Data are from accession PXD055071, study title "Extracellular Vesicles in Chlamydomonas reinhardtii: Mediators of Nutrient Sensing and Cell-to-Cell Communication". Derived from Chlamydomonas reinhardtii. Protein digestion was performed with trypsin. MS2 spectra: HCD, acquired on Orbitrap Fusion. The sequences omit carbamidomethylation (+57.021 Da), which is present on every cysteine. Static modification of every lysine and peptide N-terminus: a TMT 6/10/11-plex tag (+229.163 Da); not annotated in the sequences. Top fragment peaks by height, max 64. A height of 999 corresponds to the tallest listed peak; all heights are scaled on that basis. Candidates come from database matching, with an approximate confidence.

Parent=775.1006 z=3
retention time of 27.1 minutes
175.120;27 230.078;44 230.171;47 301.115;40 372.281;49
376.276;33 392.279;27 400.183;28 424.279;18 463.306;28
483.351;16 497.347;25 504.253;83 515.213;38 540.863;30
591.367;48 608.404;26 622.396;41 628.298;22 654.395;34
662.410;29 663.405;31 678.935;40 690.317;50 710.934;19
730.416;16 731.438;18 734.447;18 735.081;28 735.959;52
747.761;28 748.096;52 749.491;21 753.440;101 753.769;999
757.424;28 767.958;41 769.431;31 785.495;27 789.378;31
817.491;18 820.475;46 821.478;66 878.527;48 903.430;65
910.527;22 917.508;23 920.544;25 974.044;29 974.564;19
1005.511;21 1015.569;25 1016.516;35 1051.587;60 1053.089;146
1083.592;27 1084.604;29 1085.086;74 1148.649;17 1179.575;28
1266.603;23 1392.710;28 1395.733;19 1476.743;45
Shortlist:
- M[+15.9949]IKPLSYLNVADNSGAR - high
Molecular formula: C96[13C]8H173N25[15N]2O30S | Monoisotopic mass: 2322.2771 Da | Precursor mass error: +1.2 ppm | Matched intensity: 50% | Bonds covered: 11 of 16 | Protein match: Large ribosomal subunit protein uL14c (rpl14, P11094) | Location: 1-17 | Measured neutral mass: 2322.280 Da
Annotated peaks:
ion	m/z
y1	175.120
y5	504.253
y7	690.317
y8	789.378
y9	903.430
y10	1016.516
y11	1179.575
y12	1266.603
y14	1476.743
y15 2+	917.508
y16 2+	974.044
b3 2+	424.279
b7 2+	654.395
b8 2+	710.934
b9 2+	767.958
b10 2+	817.491
b12 2+	910.527
prec-CH4SO 3+	753.769
prec-NH3 3+	769.431
intact tag	230.171